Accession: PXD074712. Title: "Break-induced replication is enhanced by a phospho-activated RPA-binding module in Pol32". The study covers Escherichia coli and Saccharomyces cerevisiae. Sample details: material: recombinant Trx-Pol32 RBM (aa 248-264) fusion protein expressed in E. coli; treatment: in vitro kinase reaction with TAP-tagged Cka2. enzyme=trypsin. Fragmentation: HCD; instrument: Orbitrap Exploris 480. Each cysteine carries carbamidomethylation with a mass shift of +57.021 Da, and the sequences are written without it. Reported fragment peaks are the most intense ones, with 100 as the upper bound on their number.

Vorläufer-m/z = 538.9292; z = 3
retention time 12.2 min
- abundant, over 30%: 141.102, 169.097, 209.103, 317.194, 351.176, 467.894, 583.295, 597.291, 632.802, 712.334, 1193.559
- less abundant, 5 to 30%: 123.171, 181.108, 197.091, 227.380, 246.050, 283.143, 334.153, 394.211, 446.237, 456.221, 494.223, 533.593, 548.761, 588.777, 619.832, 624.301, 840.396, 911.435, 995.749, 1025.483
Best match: VNHAPANAQEHEAAR
Chance of being right: 99%
Calculated mass: 1613.7659 Da; Mass error: -0.1 ppm; Bonds covered: 11 of 14; Protein match: Cell division protein ZipA (zipA, Q8X492); Protein positions: 71-85; Organism: Escherichia coli; Neutral mass: 1613.766 Da; Order not shown by the fragments: V1-N2, A13-R15
Fragment matches: 141.102: AP-28 internal; 169.097: AP internal; 181.108: HA-28 internal; 197.091: b2-17; 209.103: HA internal; 283.143: y5-18^2; 317.194: y3; 334.153: b3-17; 351.176: b3; 446.237: y4; 456.221: y8^2; 467.894: y13^3; 548.761: y10^2; 583.295: y5; 588.777: y11-17^2; 597.291: y11^2; 632.802: y12^2; 712.334: y6; 840.396: y7; 911.435: y8; 1025.483: y9; 1193.559: y11